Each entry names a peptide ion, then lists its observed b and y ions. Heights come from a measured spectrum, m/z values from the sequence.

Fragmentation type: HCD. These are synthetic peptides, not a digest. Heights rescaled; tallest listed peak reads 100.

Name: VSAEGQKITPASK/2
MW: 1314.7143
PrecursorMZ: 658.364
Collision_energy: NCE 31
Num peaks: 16
147.1128 22 y1
187.1077 19 b2
234.1448 32 y2
402.2347 64 y4
465.2744 12 y9(2+)
503.2824 25 y5
565.3142 40 y11(2+)
608.8303 100 y12(2+)
616.3665 14 y6
744.4614 19 y7
813.4465 10 b8
914.4942 18 b9
929.5414 28 y9
1058.5841 16 y10
1082.5841 10 b11
1129.6212 11 y11

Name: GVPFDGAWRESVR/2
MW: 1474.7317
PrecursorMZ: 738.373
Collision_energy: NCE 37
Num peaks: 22
157.0972 2 b2
175.1190 22 y1
254.1499 2 b3
274.1874 2 y2
361.2194 9 y3
416.7249 1 y6(2+)
452.2434 1 y7(2+)
480.7541 100 y8(2+)
490.2620 6 y4
538.2676 3 y9(2+)
611.8018 2 y10(2+)
651.3173 2 b12(2+)
660.3282 45 y11(2+)
709.8624 1 y12(2+)
830.3832 1 b8
960.5010 3 y8
986.4843 1 b9
1075.5280 1 y9
1115.5269 2 b10
1202.5588 1 b11
1301.6273 3 b12
1319.6492 3 y11

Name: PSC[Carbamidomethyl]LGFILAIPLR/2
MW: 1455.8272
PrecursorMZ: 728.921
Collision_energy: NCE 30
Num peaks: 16
175.1190 10 y1
185.0921 11 b2
345.1227 42 b3
385.2558 62 y3
458.2068 24 b4
498.3398 17 y4
569.3770 31 y5
662.2966 11 b6
682.4610 43 y6
775.3807 17 b7
795.5451 50 y7
942.6135 30 y8
999.6349 100 y9
1112.7190 26 y10
1272.7496 8 y11
1359.7817 10 y12

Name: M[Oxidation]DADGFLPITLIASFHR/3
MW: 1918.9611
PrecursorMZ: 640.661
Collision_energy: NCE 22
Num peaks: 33
175.1190 8 y1
263.0696 89 b2
273.6428 1 y4(2+)
309.1613 4 y5(2+)
312.1779 9 y2
334.1067 71 b3
365.7034 9 y6(2+)
422.2454 8 y7(2+)
449.1337 37 b4
459.2463 10 y3
472.7693 17 y8(2+)
506.1552 5 b5
546.2783 35 y4
577.8376 96 y10(2+)
617.3154 66 y5
634.3797 63 y11(2+)
653.2236 13 b6
707.9139 22 y12(2+)
730.3995 39 y6
736.4246 75 y13(2+)
766.3076 26 b7
793.9381 100 y14(2+)
829.4567 61 y15(2+)
843.4835 12 y7
863.3604 2 b8
873.4320 2 b16(2+)
886.9702 16 y16(2+)
944.5312 16 y8
976.4445 4 b9
1057.6152 2 y9
1077.4921 5 b10
1154.6681 16 y10
1190.5762 5 b11

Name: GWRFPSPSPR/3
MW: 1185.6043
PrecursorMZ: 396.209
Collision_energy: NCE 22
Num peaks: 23
136.5895 1 y2(2+)
175.1190 1 y1
200.6082 1 b3(2+)
228.6319 32 y4(2+)
244.1080 4 b2
272.1717 7 y2
274.1424 2 b4(2+)
320.6743 3 y6(2+)
322.6688 16 b5(2+)
359.2037 9 y3
366.1848 45 b6(2+)
394.2085 1 y7(2+)
400.2092 4 b3
414.7112 3 b7(2+)
456.2565 100 y4
472.2591 20 y8(2+)
506.7536 1 b9(2+)
543.2885 9 y5
547.2776 11 b4
565.2987 1 y9(2+)
640.3413 2 y6
731.3624 13 b6
787.4097 1 y7

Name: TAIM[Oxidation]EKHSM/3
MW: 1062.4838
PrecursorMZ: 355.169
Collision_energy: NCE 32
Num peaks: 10
150.0583 46 y1
173.0921 30 b2
237.0903 58 y2
374.1493 100 y3
389.6648 20 y6(2+)
414.2076 21 b7(2+)
446.2068 22 y7(2+)
502.2442 26 y4
631.2868 30 y5
778.3222 61 y6

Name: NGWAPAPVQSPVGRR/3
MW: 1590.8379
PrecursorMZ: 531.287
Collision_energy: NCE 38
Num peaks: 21
172.0717 10 b2
175.1190 24 y1
292.6850 2 y5(2+)
358.1510 31 b3
388.2415 1 y3
400.2303 2 y7(2+)
429.1881 9 b4
449.7645 3 y8(2+)
498.2909 73 y9(2+)
533.8094 19 y10(2+)
582.3358 100 y11(2+)
584.3627 5 y5
617.8544 58 y12(2+)
671.3947 6 y6
710.8940 6 y13(2+)
739.4048 5 y14(2+)
793.3992 2 b8
799.4533 3 y7
898.5217 2 y8
995.5745 5 y9
1204.6110 1 b12

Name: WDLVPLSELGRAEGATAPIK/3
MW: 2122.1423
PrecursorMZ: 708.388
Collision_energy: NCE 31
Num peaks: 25
147.1128 5 y1
260.1969 1 y2
302.1135 36 b2
357.2496 16 y3
415.1976 29 b3
428.2867 3 y4
514.2660 3 b4
529.3344 1 y5
535.8013 1 y11(2+)
592.3433 2 y12(2+)
600.3715 1 y6
656.8646 1 y13(2+)
657.3930 2 y7
700.3806 5 y14(2+)
756.9227 3 y15(2+)
786.4356 1 y8
805.4490 100 y16(2+)
854.9832 11 y17(2+)
857.4727 1 y9
911.5253 9 y18(2+)
969.0388 4 y19(2+)
1053.5615 1 b9
1070.5953 1 y11
1399.7540 1 y14
1609.8907 1 y16

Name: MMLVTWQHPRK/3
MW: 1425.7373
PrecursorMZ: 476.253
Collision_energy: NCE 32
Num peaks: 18
147.1128 7 y1
263.0883 51 b2
269.1664 3 y4(2+)
303.2139 6 y2
333.1957 4 y5(2+)
376.1723 10 b3
400.2667 88 y3
426.2354 34 y6(2+)
476.7592 100 y7(2+)
526.2934 70 y8(2+)
537.3256 73 y4
582.8354 76 y9(2+)
648.3557 40 y10(2+)
665.3842 63 y5
851.4635 50 y6
952.5112 96 y7
1051.5796 24 y8
1164.6637 2 y9

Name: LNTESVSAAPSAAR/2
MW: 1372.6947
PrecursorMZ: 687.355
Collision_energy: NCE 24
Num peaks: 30
175.1190 2 y1
228.1343 24 b2
246.1561 2 y2
317.1932 1 y3
329.1819 13 b3
365.6957 1 y8(2+)
404.2252 1 y4
415.2299 1 y9(2+)
458.2245 10 b4
458.7460 1 y10(2+)
501.2780 57 y5
523.2673 1 y11(2+)
545.2566 6 b5
572.3151 41 y6
573.7911 6 y12(2+)
630.8126 1 y13(2+)
643.3522 32 y7
644.3250 4 b6
730.3842 100 y8
802.3941 2 b8
829.4526 22 y9
873.4312 3 b9
916.4847 34 y10
970.4840 1 b10
1045.5272 10 y11
1057.5160 1 b11
1128.5531 1 b12
1146.5750 12 y12
1199.5902 1 b13
1260.6179 1 y13